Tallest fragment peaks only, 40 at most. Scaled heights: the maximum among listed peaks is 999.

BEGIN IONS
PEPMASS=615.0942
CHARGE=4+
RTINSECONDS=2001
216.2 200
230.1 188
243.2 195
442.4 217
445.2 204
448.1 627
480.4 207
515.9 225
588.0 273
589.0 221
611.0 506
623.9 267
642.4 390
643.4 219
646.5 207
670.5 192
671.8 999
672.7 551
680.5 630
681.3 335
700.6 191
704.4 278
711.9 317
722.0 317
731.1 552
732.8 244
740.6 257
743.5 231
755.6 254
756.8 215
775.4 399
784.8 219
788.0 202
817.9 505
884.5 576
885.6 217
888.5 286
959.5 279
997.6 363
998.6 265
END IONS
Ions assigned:
- 646.5: y5
- 775.4: y6
- 888.5: y7
- 959.5: y8
- 480.4: y8++
- 515.9: y9++
- 588.0: y11++
- 680.5: y13++
- 731.1: y14++
- 216.2: b2
- 442.4: b4
- 755.6: b7
- 884.5: b8
- 997.6: b9
- 642.4: b6 or b12++
- 611.0: parent-H2O++++
- 885.6: b8 13C
- 998.6: b9 13C
Call: SKLLEALELTQGGSAAIEEKLTR
How sure: very high
Mods: none | Theoretical neutral mass: 2456.3486 Da | Share of listed intensity explained: 46% | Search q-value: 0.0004 | Protein: Myosin-1 (myo-1, P02567) | Observed mass: 2456.348 Da | Order not fixed by the main ion series: S1-K2, E5-L7, Q11-G12, G13-S14, E19-R23

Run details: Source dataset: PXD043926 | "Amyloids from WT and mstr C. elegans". The sample material stems from Caenorhabditis elegans. Sample conditions: strain: N2; genotype: wild type; material: whole worms; time: young adult; extract: amyloid enrichment (water-recovered, NaCl-precipitated insoluble fraction). Protease for the digest: trypsin. The mass spectrometer used was Orbitrap Fusion Lumos, with HCD as the fragmentation method. The fragment scans are low resolution (about ±0.5 m/z).